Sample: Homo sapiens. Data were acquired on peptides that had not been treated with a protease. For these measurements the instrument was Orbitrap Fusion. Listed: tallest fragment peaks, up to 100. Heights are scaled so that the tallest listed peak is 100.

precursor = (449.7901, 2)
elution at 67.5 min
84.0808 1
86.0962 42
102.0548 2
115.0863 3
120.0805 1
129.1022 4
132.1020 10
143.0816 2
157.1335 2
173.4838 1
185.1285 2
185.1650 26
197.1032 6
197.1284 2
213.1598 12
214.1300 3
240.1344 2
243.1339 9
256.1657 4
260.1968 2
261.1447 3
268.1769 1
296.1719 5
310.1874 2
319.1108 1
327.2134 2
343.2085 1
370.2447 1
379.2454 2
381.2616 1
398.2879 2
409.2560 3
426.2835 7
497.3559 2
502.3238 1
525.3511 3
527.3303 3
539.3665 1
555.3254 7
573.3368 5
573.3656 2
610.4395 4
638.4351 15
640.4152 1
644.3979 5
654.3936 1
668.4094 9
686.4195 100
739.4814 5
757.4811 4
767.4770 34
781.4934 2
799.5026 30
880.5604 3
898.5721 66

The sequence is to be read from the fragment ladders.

The precursor is at m/z 449.7901, its charge is 2+, and its neutral mass is 897.566 Da.

The y ions, taken from the C-terminus, build up from water plus a proton (19.018):
y1 132.1020: +113.0842 = L/I
y2 261.1447: +129.0427 = E
y(n) 686.4195: +425.2748 = a gap that this step does not resolve
y(n) 799.5026: +113.0831 = L/I
Gap from the last y ion to MH+: 99.07 = V

b ladder from the N-terminus, baseline proton = 1.007:
b2 213.1598: +212.1525 = a gap, perhaps L/I + V
b4 426.2835: +213.1237 = a gap, perhaps G + R, or N + V
b5 525.3511: +99.0676 = V
b6 638.4351: +113.0840 = L/I
b7 767.4770: +129.0419 = E
Remainder from the last b ion to MH+ minus water: 113.09 = L/I

Together the steps give VL<213.1237>VLEL, with each open stretch written as its mass. Mass does not tell L from I, so L stands for either.

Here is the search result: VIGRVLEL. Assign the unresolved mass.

GR accounts for the 213.1237 gap (calc. 213.123).
Whole peptide: calculated 897.565 Da, measured 897.566.

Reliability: 0.99
Assigned peaks:
- Imm-L/I, 86.0962
- Imm-E, 102.0548
- y1, 132.1020
- a2, 185.1650
- b2, 213.1598
- internal GR, 214.1300
- y2-H2O, 243.1339
- y2, 261.1447
- internal IGR, 327.2134
- a4, 398.2879
- b4-NH3, 409.2560
- b4, 426.2835
- a5, 497.3559
- b5, 525.3511
- a6, 610.4395
- b6, 638.4351
- y6-H2O, 668.4094
- y6, 686.4195
- a7, 739.4814
- b7, 767.4770
- y7-H2O, 781.4934
- y7, 799.5026
- prec, 898.5721